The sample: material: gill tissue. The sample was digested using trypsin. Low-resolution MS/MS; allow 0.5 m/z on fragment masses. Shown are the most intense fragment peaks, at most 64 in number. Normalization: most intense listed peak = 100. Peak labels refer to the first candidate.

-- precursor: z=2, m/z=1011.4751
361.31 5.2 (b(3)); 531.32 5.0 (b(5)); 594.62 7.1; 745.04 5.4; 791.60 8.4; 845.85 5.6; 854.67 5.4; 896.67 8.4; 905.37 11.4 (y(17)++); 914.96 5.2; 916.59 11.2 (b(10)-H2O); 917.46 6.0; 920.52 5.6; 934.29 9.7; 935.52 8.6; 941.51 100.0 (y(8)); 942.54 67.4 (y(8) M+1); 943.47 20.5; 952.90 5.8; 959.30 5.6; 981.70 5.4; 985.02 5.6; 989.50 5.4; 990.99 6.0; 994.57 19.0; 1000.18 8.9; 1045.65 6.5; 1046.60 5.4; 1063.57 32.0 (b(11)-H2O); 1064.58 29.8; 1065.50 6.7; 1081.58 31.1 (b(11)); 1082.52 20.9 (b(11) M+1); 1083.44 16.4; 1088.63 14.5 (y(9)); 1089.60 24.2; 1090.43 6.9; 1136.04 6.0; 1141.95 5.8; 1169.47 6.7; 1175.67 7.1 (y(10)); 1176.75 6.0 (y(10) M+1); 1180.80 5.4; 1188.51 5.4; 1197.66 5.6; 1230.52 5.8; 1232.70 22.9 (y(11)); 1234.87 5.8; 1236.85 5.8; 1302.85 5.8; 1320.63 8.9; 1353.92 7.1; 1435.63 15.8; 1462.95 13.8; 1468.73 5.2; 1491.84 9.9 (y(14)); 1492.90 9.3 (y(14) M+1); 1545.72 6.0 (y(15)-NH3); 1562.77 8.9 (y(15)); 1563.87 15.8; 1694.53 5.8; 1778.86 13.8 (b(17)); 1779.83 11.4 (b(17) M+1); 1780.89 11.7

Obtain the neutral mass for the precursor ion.
2020.936 Da, obtained as 2 × (m/z − 1.00728).

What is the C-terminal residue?
Lysine (K)

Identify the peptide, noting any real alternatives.
1. NVFVAGDSGSFPGPEWMPK, very high

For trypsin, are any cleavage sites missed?
It has none.